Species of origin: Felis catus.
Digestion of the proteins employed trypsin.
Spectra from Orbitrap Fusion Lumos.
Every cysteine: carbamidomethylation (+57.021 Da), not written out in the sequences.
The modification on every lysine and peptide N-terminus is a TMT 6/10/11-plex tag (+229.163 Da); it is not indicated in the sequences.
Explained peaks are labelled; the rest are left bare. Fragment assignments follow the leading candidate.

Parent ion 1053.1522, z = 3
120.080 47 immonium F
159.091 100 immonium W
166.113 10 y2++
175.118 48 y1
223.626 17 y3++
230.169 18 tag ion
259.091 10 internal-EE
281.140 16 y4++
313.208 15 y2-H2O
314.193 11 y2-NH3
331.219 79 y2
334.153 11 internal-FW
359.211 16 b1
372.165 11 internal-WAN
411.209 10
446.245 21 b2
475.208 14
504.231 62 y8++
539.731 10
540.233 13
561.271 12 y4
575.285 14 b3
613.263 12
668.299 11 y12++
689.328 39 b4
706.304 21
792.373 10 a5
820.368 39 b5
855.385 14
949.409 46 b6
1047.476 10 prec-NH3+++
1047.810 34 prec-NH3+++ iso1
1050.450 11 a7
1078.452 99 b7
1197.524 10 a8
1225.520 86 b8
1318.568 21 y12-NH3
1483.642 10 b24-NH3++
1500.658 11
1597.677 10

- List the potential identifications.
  {"ESENMEEFWANLIGGVDMVTDDDRR": "99%"}